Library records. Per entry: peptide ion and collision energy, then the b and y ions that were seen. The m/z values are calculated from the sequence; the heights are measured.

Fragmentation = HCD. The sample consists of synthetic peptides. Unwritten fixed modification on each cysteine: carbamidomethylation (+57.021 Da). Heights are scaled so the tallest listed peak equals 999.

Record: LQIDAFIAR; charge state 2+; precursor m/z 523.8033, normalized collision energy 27
175.119	26	y_1+
242.150	999	b_2+
246.156	56	y_2+
253.658	1	y_4++
289.176	2	y_5++
346.690	5	y_6++
355.234	60	b_3+
359.240	63	y_3+
403.232	10	y_7++
467.261	51	y_8++
470.261	16	b_4+
506.309	119	y_4+
541.298	8	b_5+
577.346	186	y_5+
688.366	6	b_6+
692.373	426	y_6+
801.451	2	b_7+
805.457	984	y_7+
933.515	34	y_8+

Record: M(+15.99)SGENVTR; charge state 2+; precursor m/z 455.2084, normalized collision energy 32
175.119	351	y_1+
235.075	220	b_2+
276.167	480	y_2+
375.235	314	y_3+
489.278	905	y_4+
618.321	289	y_5+
675.342	999	y_6+
762.374	792	y_7+

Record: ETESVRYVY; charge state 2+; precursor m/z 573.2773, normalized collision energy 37
182.081	574	y_1+
231.098	164	b_2+
281.150	61	y_2+
600.314	374	y_4+
699.382	257	y_5+
702.342	206	b_6+
786.414	999	y_6+
865.405	103	b_7+
915.457	805	y_7+
1016.505	133	y_8+

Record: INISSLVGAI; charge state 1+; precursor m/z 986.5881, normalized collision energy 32
132.102	22	y_1+
203.139	22	y_2+
228.134	999	b_2+
260.160	52	y_3+
341.218	374	b_3+
359.229	131	y_4+
428.250	153	b_4+
472.313	57	y_5+
515.282	343	b_5+
628.366	251	b_6+
727.435	102	b_7+
784.456	41	b_8+
855.493	37	b_9+

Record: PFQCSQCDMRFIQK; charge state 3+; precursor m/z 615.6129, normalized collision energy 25
147.113	117	y_1+
245.128	262	b_2+
275.171	33	y_2+
373.187	119	b_3+
411.736	293	y_6++
613.294	40	y_9++
656.810	113	y_10++
729.292	176	b_11++
736.826	458	y_11++
785.834	133	b_12++
800.855	999	y_12++
849.863	161	b_13++
874.389	596	y_13++
1023.366	96	b_8+

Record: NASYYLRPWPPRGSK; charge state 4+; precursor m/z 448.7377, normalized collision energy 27
147.113	184	y_1+
186.087	132	b_2+
234.145	29	y_2+
308.840	16	y_8+++
321.190	55	y_6++
360.874	85	y_9+++
398.568	293	y_10+++
452.923	633	y_11+++
462.756	128	y_8++
501.261	33	b_12+++
507.277	420	y_12+++
520.269	45	b_13+++
536.288	454	y_13+++
540.807	81	y_9++
544.320	88	y_5+
559.967	113	y_14+++
597.349	372	y_10++
641.373	151	y_6+
678.880	999	y_11++
760.412	228	y_12++
803.928	48	y_13++
924.505	26	y_8+